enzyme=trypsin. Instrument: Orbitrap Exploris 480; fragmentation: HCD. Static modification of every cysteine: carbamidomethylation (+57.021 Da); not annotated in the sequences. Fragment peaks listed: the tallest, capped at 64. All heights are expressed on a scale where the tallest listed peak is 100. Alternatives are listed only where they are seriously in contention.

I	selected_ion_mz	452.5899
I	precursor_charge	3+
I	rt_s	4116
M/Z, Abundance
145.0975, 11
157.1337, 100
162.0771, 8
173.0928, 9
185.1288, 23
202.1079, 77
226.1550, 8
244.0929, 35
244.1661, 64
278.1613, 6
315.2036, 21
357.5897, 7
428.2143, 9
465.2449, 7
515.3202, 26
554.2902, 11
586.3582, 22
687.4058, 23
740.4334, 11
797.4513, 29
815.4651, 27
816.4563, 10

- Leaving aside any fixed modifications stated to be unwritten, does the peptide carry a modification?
  None to report.

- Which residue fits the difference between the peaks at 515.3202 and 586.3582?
  They sit 71.0380 apart, and that matches alanine (A) (residue mass 71.0371).

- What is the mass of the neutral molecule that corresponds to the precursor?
  Take the m/z, subtract 1.00728, multiply what remains by 3, and you get 1354.748 Da.

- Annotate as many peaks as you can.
  244.17 (y2); 315.20 (y3); 515.32 (y5); 586.36 (y6); 687.41 (y7); 815.47 (y9); 185.13 (b2); 428.21 (b5); 226.16 (y2-H2O); 740.43 (y8-H2O); 797.45 (y9-H2O); 157.13 (a2); 145.10 (internal-AT-CO); 173.09 (internal-AT); 244.09 (internal-GGE)

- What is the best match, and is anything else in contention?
  AIGGEIGATASLAPK
How sure: secure, 99%

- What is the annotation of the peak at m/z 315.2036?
  m/z 315.2036, ion y3, the last 3 residues (APK), charge 1+.

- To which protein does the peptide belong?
  Large ribosomal subunit protein uL11 (BV898_15480, A0A9X6NKA3, Hypsibius exemplaris), residues 17 to 31.

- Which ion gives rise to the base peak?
  m/z 157.1337, ion a2, the first 2 residues (AI), charge 1+, minus CO.

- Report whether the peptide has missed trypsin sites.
  Zero.